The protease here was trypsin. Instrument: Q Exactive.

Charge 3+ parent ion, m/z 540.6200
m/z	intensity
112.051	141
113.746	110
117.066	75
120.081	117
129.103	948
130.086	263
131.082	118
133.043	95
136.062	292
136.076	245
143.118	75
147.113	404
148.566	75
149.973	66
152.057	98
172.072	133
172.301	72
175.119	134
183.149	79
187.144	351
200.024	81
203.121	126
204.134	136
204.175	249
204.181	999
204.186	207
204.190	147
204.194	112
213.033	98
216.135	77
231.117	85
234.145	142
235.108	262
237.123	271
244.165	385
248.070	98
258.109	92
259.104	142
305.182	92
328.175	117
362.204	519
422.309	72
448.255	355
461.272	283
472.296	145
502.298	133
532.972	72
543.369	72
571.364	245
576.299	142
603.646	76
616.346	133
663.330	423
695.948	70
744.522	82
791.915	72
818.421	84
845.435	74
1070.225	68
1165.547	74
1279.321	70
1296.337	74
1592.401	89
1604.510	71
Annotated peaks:
| m/z | ion |
|---|---|
| 147.11 | y1 |
| 234.15 | y2 |
| 305.18 | y3 |
| 362.20 | y4 |
| 461.27 | y5 |
| 576.30 | y6 |
| 663.33 | y7 |
| 472.30 | b4 |
| 571.36 | b5 |
| 129.10 | y1-18 |
| 130.09 | y1-17 |
| 216.14 | y2-18 |
| 543.37 | a5 |
| 259.10 | internal SNG |
Sequence: KIVMVSNGQSDVGASK 99%
Chemical formula: C67H118N20O24S
Calculated monoisotopic mass: 1618.8349 Da
Precursor mass error: +2.0 ppm
Backbone bonds with an ion: 9 of 15
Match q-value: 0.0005
Stretches of unproven order: K1-M4, S6-Q9